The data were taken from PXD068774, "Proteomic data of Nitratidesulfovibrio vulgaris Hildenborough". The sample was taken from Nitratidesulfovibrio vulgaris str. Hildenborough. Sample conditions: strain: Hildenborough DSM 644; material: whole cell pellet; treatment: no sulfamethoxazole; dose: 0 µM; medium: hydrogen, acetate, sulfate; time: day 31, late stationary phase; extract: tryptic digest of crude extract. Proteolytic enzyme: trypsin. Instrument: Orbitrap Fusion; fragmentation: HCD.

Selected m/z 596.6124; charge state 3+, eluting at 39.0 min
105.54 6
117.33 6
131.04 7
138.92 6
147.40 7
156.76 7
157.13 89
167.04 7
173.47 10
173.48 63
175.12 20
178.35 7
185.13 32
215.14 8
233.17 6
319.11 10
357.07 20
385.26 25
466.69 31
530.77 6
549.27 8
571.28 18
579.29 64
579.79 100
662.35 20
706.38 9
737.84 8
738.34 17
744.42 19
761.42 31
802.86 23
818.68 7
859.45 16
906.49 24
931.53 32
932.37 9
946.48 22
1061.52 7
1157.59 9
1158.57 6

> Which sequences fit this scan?
ALESDDPNSDAC[Carbamidomethyl]KPIR, secure, 99%

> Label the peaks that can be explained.
157.13 [a2], 579.29 [y10++], 185.13 [b2], 385.26 [y3], 946.48 [y8], 175.12 [y1], 744.42 [y6], 859.45 [y7], 1157.59 [y10], 737.84 [y13++], 530.77 [y9++]
Apparently also in the isolation window: TC[Carbamidomethyl]GIVLATSDR, charge 2, m/z 596.80; its peaks: 319.11 [b3], 549.27 [y5], 662.35 [y6], 761.42 [y7], 931.53 [y9]